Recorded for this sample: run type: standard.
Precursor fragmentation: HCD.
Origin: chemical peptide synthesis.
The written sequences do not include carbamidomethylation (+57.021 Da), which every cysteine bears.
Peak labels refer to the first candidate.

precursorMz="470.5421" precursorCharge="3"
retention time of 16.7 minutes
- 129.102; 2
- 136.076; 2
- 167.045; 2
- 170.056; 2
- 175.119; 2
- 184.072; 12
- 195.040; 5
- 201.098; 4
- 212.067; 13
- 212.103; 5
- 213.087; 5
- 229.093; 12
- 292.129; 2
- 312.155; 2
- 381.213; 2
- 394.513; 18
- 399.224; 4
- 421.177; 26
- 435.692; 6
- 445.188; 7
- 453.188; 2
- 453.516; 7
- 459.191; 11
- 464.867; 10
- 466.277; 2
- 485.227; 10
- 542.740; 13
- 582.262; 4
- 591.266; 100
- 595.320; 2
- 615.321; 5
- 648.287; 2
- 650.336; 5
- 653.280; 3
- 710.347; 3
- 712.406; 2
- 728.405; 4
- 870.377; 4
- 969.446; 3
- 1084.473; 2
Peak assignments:
y1+ +R: 175.119
y3+ +YK: 466.277
y4+ +E: 595.320
y5+ +D: 710.347
y6+ +C: 870.377
y6++: 435.692
y7+ +V: 969.446
y7++: 485.227
y8+ +D: 1084.473
y8++: 542.740
y9++ +P: 591.266
y9+++: 394.513
y10++ +N: 648.287
b2+ +NN: 229.093
y9-H2O++: 582.262
b2-NH3+: 212.067
a2+: 201.098
p-NH3+++: 464.867
internal NP: 212.103
internal PD: 213.087
internal PDV: 312.155
Y immonium: 136.076
Interpretation: NNPDVCDEYKR [99%]
Modified residues: only the fixed ones
Elemental formula: C57H88N18O22S
Precursor mass error: +0.2 ppm
Intensity explained: 69%
Bond coverage: 9 of 10